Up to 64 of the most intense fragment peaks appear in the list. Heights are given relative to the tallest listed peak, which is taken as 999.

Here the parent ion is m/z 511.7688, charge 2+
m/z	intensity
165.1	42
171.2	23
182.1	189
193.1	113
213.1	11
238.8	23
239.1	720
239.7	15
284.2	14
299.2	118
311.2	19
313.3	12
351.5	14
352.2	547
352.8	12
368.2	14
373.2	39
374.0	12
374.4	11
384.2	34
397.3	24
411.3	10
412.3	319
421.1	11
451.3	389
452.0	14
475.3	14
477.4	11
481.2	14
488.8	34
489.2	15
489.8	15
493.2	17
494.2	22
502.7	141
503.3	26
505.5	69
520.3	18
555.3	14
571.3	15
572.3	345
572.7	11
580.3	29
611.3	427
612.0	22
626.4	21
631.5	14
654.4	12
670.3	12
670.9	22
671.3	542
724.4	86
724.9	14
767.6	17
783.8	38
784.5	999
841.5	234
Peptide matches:
- VAQLC[+57.0215]VIGY [99%]
PTMs: carbamidomethylation on C5
Chemical formula: C46H75N11O13S
Monoisotopic mass: 1021.5267 Da
Mass error: -3.5 ppm
Matched intensity: 86%
Bond coverage: 7 of 8
Termini: one end was not made by the enzyme
Residues whose order the peaks leave open: V1-A2
Explained peaks:
165.1	42	y1-NH3
171.2	23	b2
182.1	189	y1
193.1	113	none
213.1	11	none
238.8	23	none
239.1	720	y2
239.7	15	none
284.2	14	none
299.2	118	b3
311.2	19	none
313.3	12	none
351.5	14	none
352.2	547	y3
352.8	12	none
368.2	14	none
373.2	39	none
374.0	12	none
374.4	11	none
384.2	34	a4
397.3	24	none
411.3	10	none
412.3	319	b4
421.1	11	none
451.3	389	y4
452.0	14	none
475.3	14	none
477.4	11	none
481.2	14	none
488.8	34	none
489.2	15	none
489.8	15	none
493.2	17	none
494.2	22	none
502.7	141	precursor-H2O²⁺
503.3	26	none
505.5	69	none
520.3	18	none
555.3	14	none
571.3	15	none
572.3	345	b5
572.7	11	none
580.3	29	none
611.3	427	y5
612.0	22	none
626.4	21	none
631.5	14	none
654.4	12	none
670.3	12	none
670.9	22	none
671.3	542	b6
724.4	86	y6
724.9	14	none
767.6	17	none
783.8	38	none
784.5	999	b7
841.5	234	b8

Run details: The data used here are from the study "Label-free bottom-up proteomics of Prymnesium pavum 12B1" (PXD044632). The sample is from Prymnesium parvum. Sample conditions: strain: 12B1; material: lyophilized cell pellet; extract: tryptic peptides (urea/SDS lysate). The digestion used trypsin. The peptide ions were fragmented by CID; the mass spectrometer was Orbitrap Fusion. The fragment scans are low resolution (about ±0.5 m/z).